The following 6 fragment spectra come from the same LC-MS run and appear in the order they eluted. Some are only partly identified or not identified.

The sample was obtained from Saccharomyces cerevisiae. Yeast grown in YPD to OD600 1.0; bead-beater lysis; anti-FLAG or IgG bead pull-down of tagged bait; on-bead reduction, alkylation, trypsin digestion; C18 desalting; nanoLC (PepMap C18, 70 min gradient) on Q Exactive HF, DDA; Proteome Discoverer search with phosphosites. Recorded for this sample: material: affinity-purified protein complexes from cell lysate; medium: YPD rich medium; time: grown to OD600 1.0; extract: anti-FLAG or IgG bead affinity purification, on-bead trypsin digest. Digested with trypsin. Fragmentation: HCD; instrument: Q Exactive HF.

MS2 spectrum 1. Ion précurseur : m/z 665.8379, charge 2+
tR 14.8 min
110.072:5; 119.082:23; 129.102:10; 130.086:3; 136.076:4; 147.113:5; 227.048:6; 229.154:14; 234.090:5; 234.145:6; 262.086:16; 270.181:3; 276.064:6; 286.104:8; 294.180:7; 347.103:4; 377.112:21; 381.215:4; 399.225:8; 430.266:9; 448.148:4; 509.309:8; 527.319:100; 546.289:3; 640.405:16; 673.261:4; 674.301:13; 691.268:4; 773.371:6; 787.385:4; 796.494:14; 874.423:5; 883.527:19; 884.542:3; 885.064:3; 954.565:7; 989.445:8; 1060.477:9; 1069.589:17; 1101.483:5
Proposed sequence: TC(+57.02)DASGVLPPVSK (confidence 99%)
Molecular formula: C56H95N15O20S | Calculated monoisotopic mass: 1329.6599 Da | Mass error: +1.0 ppm | Backbone bonds with an ion: 9 of 12 | Measured neutral mass: 1329.661 Da
Peak identities:
ion	m/z
y5	527.319
b3	377.112
y9	883.527
y11	1069.589
y6	640.405
b2	262.086
y8	796.494
y1-18	129.102
y4	430.266
y5-18	509.309
y10	954.565
internal PPV	294.180
y2	234.145
internal C(+57.02)D	276.064
a2	234.090
y1	147.113
internal C(+57.02)DA	347.103
b4	448.148
internal PPVS	381.215
b7	691.268
b7-18	673.261
internal GVL	270.181
y1-17	130.086

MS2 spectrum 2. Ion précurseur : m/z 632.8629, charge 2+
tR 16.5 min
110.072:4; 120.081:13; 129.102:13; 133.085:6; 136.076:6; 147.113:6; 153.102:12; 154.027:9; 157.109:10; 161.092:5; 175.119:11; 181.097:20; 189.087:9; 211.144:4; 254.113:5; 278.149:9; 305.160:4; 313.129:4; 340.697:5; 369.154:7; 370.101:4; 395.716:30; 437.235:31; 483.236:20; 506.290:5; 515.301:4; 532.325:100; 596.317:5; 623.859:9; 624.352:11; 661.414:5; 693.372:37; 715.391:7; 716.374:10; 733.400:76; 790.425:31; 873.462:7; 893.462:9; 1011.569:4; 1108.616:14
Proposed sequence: RPPPAVDPLFR (confidence 85%)
Molecular formula: C59H93N17O14 | Calculated monoisotopic mass: 1263.7088 Da | Mass error: +1.9 ppm | Backbone bonds with an ion: 4 of 10 | Measured neutral mass: 1263.711 Da
Peak identities:
ion	m/z
y4	532.325
b7	733.400
y10	1108.616
imm(F)	120.081
y1	175.119
prec-17^2+	624.352
b7-17	716.374
y1-18	157.109
prec-18^2+	623.859
b7-18	715.391
y9^2+	506.290
y4-17	515.301
y9	1011.569
y2-17	305.160
internal PL	211.144

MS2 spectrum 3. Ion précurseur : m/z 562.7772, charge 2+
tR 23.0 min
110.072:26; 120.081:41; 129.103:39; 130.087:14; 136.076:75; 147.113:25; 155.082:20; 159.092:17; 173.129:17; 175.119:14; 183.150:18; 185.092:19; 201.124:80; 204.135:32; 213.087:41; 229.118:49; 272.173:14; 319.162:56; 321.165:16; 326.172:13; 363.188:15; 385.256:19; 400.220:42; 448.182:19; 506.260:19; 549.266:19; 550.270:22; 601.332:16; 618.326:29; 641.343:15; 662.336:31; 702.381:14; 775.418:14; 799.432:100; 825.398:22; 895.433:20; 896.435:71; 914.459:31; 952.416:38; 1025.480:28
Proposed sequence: ADYLADELSK (confidence 80%)
Measured neutral mass: 1123.540 Da
Peak identities:
ion	m/z
imm(Y)	136.076
y1-18	129.103
y6	662.336
y1	147.113
y1-17	130.087
y7	775.418

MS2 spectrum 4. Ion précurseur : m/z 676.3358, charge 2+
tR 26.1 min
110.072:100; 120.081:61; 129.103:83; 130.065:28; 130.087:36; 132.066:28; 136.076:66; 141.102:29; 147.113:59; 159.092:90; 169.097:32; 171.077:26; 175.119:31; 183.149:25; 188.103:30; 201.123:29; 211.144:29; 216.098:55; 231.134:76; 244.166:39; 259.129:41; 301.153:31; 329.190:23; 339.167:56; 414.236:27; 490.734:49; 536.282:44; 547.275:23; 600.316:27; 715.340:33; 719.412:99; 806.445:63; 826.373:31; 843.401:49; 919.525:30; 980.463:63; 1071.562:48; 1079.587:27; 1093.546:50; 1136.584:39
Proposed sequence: NTGC(+57.02)LSPGAFLSK (confidence 90%)
Molecular formula: C58H94N16O19S | Calculated monoisotopic mass: 1350.6602 Da | Mass error: -2.3 ppm | Backbone bonds with an ion: 5 of 12 | Measured neutral mass: 1350.657 Da
Peak identities:
ion	m/z
y7	719.412
y1-18	129.103
y8	806.445
imm(F)	120.081
y1	147.113
b2	216.098
y11	1136.584
y1-17	130.087
y9	919.525
a2	188.103

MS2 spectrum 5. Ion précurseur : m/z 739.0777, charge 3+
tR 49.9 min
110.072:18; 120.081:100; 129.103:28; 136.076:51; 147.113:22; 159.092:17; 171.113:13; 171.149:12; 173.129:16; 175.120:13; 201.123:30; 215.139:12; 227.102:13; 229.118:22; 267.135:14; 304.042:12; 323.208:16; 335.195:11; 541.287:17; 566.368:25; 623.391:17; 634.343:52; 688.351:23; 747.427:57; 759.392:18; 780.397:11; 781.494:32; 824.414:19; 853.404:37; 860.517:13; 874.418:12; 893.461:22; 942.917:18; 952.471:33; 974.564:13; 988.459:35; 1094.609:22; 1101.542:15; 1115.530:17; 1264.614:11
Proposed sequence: KPLIESLPSEFNIIGIESTK (confidence 90%)
Molecular formula: C101H167N23O32 | Calculated monoisotopic mass: 2214.2148 Da | Mass error: -1.6 ppm | Backbone bonds with an ion: 8 of 19 | Measured neutral mass: 2214.211 Da
Peak identities:
ion	m/z
imm(F)	120.081
y7	747.427
y6	634.343
b7	781.494
y1-18	129.103
y1	147.113
b10	1094.609
y3-18^2+	159.092
y9	974.564
y8	860.517
y3	335.195

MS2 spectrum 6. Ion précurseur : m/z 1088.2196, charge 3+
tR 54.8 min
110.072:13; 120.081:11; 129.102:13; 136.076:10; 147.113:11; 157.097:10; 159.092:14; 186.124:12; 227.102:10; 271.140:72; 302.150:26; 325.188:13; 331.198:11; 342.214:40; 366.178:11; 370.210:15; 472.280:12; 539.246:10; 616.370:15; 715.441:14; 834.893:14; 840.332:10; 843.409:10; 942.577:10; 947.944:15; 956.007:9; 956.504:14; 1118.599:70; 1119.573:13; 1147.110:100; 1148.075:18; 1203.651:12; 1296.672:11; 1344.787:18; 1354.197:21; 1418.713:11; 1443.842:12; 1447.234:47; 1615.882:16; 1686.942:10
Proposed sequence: VGNVGEDDAIPE(+57.02)VSHAGDVSTTLQVVNELLK (confidence 55%); VGNVGEDDAIPEVSH(+57.02)AGDVSTTLQVVNELLK (confidence 15%)
Localization is not certain.
Measured neutral mass: 3261.637 Da
Peak identities, taking the likeliest candidate:
ion	m/z
y21^2+	1147.110
b3	271.140
y27^2+	1447.234
a4	342.214
y25^2+	1354.197
y12	1344.787
y15	1615.882
y5	616.370
b4	370.210
y18^2+ M+1	956.504
y6	715.441
a2	129.102
imm(H)	110.072
y22^2+	1203.651
y13	1443.842
y26^2+	1418.713
y1	147.113
y24^2+	1296.672
y16	1686.942
y8	942.577
b6-17	539.246
b9-17	840.332
b2	157.097
y18^2+	956.007